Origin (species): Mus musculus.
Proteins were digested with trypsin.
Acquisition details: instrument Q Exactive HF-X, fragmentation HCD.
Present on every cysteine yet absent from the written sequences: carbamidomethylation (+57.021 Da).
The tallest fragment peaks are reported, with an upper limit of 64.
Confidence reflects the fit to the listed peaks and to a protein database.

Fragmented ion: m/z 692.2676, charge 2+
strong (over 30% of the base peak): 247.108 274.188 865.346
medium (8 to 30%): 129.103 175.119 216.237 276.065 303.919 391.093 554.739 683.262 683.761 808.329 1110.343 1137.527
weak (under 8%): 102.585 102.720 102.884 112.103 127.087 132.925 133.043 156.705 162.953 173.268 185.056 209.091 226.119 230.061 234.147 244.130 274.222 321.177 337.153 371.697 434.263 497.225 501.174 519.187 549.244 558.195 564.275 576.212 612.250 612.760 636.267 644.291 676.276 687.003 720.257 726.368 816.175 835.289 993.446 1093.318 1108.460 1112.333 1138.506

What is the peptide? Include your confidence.
CDDKGDGSCDVR
Chance of being right: 99%

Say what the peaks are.
y_1 175.119
y_2 274.188
y_4 549.244
y_5 636.267
y_7 808.329
y_8 865.346
y_9 993.446
y_9++ 497.225
y_10 1108.460
y_10++ 554.739
y_11++ 612.250
b_2 276.065
b_3 391.093
b_4 519.187
b_5 576.212
b_8 835.289
b_10 1110.343
y_6-NH3 676.276
b_4-H2O 501.174
b_5-H2O 558.195
b_10-NH3 1093.318
a_1 133.043
p-H2O++ 683.262
p-NH3++ 683.761
int(DK) 244.130

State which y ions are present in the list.
y1, y2, y4, y5, y7, y8, y9, y10 and y11.

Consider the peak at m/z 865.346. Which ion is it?
It is y_8 at m/z 865.346: the last 8 residues (GDGSCDVR), charge 1+.

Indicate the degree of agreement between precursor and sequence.
From the calculated m/z, 692.2668, an error of +1.1 ppm follows.